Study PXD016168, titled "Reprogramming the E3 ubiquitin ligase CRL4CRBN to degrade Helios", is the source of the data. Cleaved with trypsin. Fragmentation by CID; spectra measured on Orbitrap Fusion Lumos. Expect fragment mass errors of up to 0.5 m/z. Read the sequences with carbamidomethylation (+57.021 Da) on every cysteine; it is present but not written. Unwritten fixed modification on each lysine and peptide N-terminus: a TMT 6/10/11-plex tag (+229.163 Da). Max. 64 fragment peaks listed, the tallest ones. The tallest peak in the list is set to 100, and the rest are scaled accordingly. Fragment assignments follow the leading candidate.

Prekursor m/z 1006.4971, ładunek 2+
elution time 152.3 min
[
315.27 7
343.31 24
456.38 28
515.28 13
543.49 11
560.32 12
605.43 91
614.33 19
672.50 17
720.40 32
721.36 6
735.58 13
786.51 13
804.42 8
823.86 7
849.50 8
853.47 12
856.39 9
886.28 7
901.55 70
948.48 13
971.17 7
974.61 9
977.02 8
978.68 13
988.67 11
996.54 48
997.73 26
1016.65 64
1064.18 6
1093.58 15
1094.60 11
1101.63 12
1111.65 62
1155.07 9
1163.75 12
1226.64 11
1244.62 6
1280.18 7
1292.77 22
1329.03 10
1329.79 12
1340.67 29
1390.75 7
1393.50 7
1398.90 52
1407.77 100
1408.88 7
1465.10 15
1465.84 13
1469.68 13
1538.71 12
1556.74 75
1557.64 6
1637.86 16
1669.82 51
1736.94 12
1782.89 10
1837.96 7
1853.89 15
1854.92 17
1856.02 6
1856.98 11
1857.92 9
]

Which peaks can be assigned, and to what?
315.27: a1
343.31: b1
456.38: b2
543.49: b3
605.43: y5
672.50: b4
720.40: y6
721.36: y6 iso1
735.58: y12++
786.51: b5
849.50: y7
901.55: b6
996.54: y8
1016.65: b7
1093.58: y9-H2O
1111.65: y9
1163.75: b8
1226.64: y10
1292.77: b9
1340.67: y11
1390.75: b10-NH3
1407.77: b10
1408.88: b10 iso1
1469.68: y12
1538.71: b11 or y13-H2O
1556.74: y13
1557.64: y13 iso1
1637.86: b12
1669.82: y14
1736.94: b13
1837.96: b14

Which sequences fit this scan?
{"LISENDDFEDMVVTR": "99%"}